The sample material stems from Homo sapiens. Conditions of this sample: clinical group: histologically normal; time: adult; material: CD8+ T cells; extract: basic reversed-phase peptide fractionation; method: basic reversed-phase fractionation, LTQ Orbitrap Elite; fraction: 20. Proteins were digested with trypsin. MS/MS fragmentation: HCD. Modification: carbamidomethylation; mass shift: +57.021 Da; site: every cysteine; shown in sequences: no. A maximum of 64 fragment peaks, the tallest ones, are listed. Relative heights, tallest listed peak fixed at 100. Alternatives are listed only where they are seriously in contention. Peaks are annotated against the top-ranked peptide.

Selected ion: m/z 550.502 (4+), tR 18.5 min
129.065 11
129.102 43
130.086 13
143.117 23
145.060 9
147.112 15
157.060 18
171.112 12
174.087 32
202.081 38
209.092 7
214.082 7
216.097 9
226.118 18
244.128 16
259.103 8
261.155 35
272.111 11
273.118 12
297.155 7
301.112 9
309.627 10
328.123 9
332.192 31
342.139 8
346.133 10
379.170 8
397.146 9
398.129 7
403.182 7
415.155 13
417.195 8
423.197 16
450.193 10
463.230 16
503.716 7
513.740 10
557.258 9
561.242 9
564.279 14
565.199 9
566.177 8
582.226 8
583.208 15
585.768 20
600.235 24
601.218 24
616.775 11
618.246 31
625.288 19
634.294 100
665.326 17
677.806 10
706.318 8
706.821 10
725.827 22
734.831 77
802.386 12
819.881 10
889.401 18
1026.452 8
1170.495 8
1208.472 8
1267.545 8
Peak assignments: y1 +K = 147.112, y2 +N = 261.155, y3 +A = 332.192, y4 +M = 463.230, y5 +T = 564.279, y6 +T = 665.326, y7 +H = 802.386, y9++ +HS = 513.740, y10++ +S = 557.258, y11++ +G = 585.768, y12++ +P = 634.294, y12+++ = 423.197, y13++ +S = 677.806, y14++ +G = 706.318, y15++ +G = 734.831, y17++ +GL = 819.881, b2 +NS = 202.081, b3 +G = 259.103, b4 +S = 346.133, b7 +SQG = 618.246, y1-H2O = 129.102, y1-NH3 = 130.086, y2-NH3 = 244.128, y12-H2O++ = 625.288, y15-H2O++ = 725.827, b4-H2O = 328.123, b5-H2O = 415.155, b7-H2O = 600.235, b7-NH3 = 601.218, a2 = 174.087, internal GL-CO = 143.117, internal SG = 145.060, internal GL = 171.112, internal SQ = 216.097, internal SQG = 273.118, internal PGSH = 379.170, y14++ isotope = 706.821
Likeliest peptide: NSGSSQGLGGSPGSHSHTTMANK (99%)
Matched intensity: 75%; Residues the ladder does not order: N1-S2, S5-Q6, H15-S16